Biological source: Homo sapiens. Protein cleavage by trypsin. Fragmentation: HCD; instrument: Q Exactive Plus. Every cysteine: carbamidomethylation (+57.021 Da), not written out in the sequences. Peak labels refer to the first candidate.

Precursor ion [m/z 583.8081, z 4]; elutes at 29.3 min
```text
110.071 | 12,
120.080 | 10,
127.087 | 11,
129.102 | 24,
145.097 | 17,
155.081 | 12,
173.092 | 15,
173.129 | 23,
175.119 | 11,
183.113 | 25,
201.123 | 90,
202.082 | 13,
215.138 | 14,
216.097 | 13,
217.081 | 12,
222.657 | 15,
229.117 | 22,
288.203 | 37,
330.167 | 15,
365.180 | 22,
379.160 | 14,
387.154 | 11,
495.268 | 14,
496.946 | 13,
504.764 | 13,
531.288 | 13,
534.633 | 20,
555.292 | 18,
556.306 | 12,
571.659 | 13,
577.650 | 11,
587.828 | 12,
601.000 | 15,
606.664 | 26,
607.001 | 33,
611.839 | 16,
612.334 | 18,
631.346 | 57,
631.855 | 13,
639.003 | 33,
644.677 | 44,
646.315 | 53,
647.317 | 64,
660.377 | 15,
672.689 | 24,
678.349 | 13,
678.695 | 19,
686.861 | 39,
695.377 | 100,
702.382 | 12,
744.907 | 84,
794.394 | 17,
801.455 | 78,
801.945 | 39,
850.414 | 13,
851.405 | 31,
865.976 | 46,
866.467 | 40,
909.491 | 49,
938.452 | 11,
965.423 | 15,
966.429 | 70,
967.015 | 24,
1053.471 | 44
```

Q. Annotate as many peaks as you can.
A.
175.119 y1+
222.657 y3++
660.377 y5+
495.268 y8++
587.828 y10++
631.346 y11++
695.377 y12++
744.907 y13++
496.946 y13+++
801.455 y14++
534.633 y14+++
865.976 y15++
577.650 y15+++
909.491 y16++
606.664 y16+++
644.677 y17+++
678.349 y18+++
229.117 b2+
686.861 y12-NH3++
201.123 a2+
145.097 AT-CO internal
155.081 AT-H2O internal
173.092 AT internal
202.082 NS internal
216.097 TN internal
217.081 SE internal
330.167 SEL internal
607.001 y16+++ M+1

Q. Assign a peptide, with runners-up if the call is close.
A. EVATNSELVQSGKSEISELRR
Confidence: confident, 99%

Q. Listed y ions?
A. y1, y3, y5, y8, y10, y11, y12, y13, y14, y15, y16, y17 and y18.